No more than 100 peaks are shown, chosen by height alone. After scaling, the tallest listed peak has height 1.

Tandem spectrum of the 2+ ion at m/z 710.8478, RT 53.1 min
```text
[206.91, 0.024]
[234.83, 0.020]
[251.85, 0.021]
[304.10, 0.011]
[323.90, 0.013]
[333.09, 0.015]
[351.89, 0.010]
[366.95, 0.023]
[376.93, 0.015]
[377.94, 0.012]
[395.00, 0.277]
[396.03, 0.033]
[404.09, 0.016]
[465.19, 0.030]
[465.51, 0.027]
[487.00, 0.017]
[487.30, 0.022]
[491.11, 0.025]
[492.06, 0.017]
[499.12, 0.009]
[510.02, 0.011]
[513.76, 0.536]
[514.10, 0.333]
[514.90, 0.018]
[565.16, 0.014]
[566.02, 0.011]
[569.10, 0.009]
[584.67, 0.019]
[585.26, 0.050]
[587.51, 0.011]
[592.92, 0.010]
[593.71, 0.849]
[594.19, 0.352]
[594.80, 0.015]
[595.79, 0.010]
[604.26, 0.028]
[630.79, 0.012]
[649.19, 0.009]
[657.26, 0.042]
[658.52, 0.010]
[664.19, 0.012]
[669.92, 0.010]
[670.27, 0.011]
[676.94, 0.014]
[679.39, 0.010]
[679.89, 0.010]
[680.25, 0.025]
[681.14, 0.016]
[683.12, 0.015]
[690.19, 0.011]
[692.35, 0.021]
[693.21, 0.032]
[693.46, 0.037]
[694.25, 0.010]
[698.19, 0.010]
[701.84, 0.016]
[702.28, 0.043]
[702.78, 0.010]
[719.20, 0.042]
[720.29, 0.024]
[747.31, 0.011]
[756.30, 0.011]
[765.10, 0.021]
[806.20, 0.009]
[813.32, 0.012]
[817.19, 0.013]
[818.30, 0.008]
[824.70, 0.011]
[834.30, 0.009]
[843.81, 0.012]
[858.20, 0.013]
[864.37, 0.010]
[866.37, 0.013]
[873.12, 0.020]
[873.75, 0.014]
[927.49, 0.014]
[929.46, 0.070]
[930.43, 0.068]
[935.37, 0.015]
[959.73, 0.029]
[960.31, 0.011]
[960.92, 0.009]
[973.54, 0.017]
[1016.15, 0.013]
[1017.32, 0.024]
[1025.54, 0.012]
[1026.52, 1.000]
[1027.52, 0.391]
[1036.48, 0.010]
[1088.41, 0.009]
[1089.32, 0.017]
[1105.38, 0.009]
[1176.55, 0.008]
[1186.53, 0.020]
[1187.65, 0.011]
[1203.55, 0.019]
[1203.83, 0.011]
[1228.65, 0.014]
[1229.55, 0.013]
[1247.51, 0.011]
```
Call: AYC(cam)PPLDISASAR 99%
PTMs: carbamidomethylation on C3
Chemical formula: C61H97N17O20S
Error: -0.4 ppm
Cleavages seen: 7 of 12
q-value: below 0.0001
Interpreted peaks: 491.11 y5 | 604.26 y6 | 719.20 y7 | 929.46 y9 | 465.19 y9^2 | 1026.52 y10 | 513.76 y10^2 | 593.71 y11^2 | 395.00 b3 | 1017.32 b9 | 206.91 a2 | 366.95 a3 | 396.03 b3 isotope | 720.29 y7 isotope | 1027.52 y10 isotope

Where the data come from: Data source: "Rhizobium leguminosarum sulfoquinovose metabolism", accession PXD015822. Source organism: Rhizobium cf. leguminosarum. Whole-cell lysates in SDS buffer, acetone precipitation, urea/thiourea resuspension, TCEP reduction, chloroacetamide alkylation, overnight trypsin digestion, C18 StageTip cleanup; label-free DDA on LTQ Orbitrap Elite. Sample conditions: material: whole cell lysate; treatment: sulfoquinovose. The proteins underwent trypsin digestion. The spectra come from LTQ Orbitrap Elite, and fragmentation was by CID. Expect fragment mass errors of up to 0.5 m/z.